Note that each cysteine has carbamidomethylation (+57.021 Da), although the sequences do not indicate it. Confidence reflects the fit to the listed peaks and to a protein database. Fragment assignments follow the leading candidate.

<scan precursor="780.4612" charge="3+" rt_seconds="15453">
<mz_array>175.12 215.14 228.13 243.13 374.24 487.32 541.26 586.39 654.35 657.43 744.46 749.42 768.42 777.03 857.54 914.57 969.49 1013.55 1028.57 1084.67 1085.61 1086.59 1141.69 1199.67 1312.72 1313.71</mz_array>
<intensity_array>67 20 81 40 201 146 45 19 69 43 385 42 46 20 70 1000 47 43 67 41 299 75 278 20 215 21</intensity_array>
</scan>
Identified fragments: 228.13 internal GLG; 374.24 y4; 487.32 y5; 541.26 internal PGDTVA; 586.39 y6; 657.43 y7; 744.46 y8; 768.42 b8; 857.54 y9; 914.57 y10; 1028.57 b10; 1084.67 y12; 1141.69 y13; 1312.72 b14
Top candidate: VKPGDTVAIFGLGGIGLSAVIGAVK 99%
Mods: none
Monoisotopic mass: 2338.3624 Da
Explained intensity: 78%
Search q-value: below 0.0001
Protein: S-(hydroxymethyl)glutathione dehydrogenase (frmA, Q88MF5)
Protein positions: 186-210
Measured neutral mass: 2338.362 Da
Order taken from the database: V1-A8, I9-F10, G11-L12, G22-K25

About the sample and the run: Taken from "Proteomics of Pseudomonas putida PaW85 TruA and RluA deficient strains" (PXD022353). Material from Pseudomonas putida KT2440 was analysed. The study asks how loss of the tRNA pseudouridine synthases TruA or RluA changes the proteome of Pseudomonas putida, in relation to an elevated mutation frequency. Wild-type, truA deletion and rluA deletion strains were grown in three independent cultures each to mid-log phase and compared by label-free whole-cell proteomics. Proteolysis: trypsin. Instrument: LTQ Orbitrap XL.